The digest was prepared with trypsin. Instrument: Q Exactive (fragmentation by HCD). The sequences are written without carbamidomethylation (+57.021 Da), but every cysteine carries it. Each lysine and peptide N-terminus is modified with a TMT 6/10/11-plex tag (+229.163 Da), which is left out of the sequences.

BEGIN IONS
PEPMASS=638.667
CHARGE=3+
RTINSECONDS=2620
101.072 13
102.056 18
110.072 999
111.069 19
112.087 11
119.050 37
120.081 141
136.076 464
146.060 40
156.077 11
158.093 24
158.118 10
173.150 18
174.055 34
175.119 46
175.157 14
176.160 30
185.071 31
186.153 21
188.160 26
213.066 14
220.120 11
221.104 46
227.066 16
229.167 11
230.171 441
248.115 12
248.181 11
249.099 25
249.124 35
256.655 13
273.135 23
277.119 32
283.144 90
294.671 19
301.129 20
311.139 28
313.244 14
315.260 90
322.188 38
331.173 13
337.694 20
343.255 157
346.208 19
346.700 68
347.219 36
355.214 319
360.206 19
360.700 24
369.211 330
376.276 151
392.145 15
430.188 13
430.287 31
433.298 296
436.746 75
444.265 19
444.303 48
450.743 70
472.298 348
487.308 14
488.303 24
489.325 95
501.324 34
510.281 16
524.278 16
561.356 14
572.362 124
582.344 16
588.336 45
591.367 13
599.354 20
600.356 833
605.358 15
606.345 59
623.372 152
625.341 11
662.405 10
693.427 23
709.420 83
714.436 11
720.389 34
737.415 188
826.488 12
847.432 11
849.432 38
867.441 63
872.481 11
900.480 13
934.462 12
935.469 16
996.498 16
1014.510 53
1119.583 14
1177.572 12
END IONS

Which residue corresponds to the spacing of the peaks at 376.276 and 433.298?
Peak-to-peak difference 57.022; matches glycine (G), residue mass 57.021.

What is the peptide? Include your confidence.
{"IEQHYFEDW(kyn)GK": 0.90}

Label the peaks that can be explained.
101.072 (imm. Q), 102.056 (imm. E), 110.072 (imm. H), 120.081 (imm. F), 136.076 (imm. Y), 230.171 (tag ion), 249.124 (FE-28 internal), 273.135 (HY-28 internal), 277.119 (FE internal), 283.144 (YF-28 internal), 301.129 (HY internal), 311.139 (YF internal), 315.260 (a1), 343.255 (b1), 360.206 (b4-18^2), 360.700 (b4-17^2), 369.211 (b4^2), 376.276 (y1), 392.145 (FED internal), 433.298 (y2), 444.303 (a2), 450.743 (b5^2), 472.298 (b2), 524.278 (b6^2), 572.362 (a3), 582.344 (b3-18), 600.356 (b3), 605.358 (y3-18), 606.345 (y3-17), 623.372 (y3), 709.420 (a4), 720.389 (b4-17), 737.415 (b4), 849.432 (y5-18), 867.441 (y5), 872.481 (a5), 900.480 (b5), 996.498 (y6-18), 1014.510 (y6), 1177.572 (y7)

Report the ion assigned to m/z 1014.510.
m/z 1014.510 represents y6, namely the last 6 residues (FEDWGK), charge 1+.